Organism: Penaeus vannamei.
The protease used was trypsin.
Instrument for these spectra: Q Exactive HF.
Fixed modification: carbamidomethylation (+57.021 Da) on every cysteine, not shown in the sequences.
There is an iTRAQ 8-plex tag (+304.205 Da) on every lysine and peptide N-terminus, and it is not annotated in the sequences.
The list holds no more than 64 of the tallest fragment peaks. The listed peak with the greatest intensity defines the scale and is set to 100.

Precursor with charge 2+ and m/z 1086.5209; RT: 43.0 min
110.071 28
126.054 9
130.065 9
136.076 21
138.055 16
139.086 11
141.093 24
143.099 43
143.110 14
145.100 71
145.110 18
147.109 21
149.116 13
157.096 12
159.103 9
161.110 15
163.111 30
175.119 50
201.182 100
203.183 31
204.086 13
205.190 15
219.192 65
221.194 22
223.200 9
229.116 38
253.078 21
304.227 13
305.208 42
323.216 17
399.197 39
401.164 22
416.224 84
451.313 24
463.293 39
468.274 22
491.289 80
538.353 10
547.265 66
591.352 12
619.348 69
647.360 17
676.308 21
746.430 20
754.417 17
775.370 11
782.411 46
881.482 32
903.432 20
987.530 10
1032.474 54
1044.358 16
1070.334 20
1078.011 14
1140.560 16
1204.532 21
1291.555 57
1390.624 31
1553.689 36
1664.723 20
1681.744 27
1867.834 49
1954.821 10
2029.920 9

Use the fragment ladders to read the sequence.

Precursor (2+) at m/z 1086.5209: neutral mass 2171.027 Da.

y series, C-terminal end first, starting from the mass of water plus a proton (19.018):
y1 175.119: +156.101 = R
y(n) 416.224: +241.105 = a gap that this step does not resolve
y(n) 547.265: +131.041 = M
y(n) 676.308: +129.043 = E
y(n) 775.370: +99.062 = V
y(n) 903.432: +128.062 = Q
y(n) 1032.474: +129.042 = E
y(n) 1204.532: +172.058 = a gap (could be D + G, in either order)
y(n) 1291.555: +87.023 = S
y(n) 1390.624: +99.069 = V
y(n) 1553.689: +163.065 = Y
y(n) 1681.744: +128.055 = Q
From the last y ion to the intact peptide (MH+): 490.29 = W with the terminal +304.21

Starting from a proton (1.007), the b series reads from the N-terminus:
b1 491.289: +490.282 = W with the terminal +304.21
b2 619.348: +128.059 = Q
b3 782.411: +163.063 = Y
b4 881.482: +99.071 = V
b(n) 1140.560: +259.078 = a gap that this step does not resolve

Combined: WQYVS<172.058>EQVEM<241.105>R. These steps give only the mass of each gap.

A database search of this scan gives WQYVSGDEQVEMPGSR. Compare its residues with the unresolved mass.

Gap 172.058 -> GD (172.048)
Gap 241.105 -> PGS (241.106)
Peptide mass: 2171.026 Da (calculated).

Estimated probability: 99%
Peak assignments: {"136.08": "Imm-Y", "175.12": "y1", "229.12": "int(VE)", "399.20": "y4-NH3", "416.22": "y4", "463.29": "a1", "491.29": "b1", "547.27": "y5", "591.35": "a2", "619.35": "b2", "676.31": "y6", "754.42": "a3", "775.37": "y7", "782.41": "b3", "881.48": "b4", "903.43": "y8", "1032.47": "y9", "1078.01": "prec-NH3^2+", "1140.56": "b7", "1204.53": "y11", "1291.56": "y12", "1390.62": "y13", "1553.69": "y14", "1664.72": "y15-NH3", "1681.74": "y15"}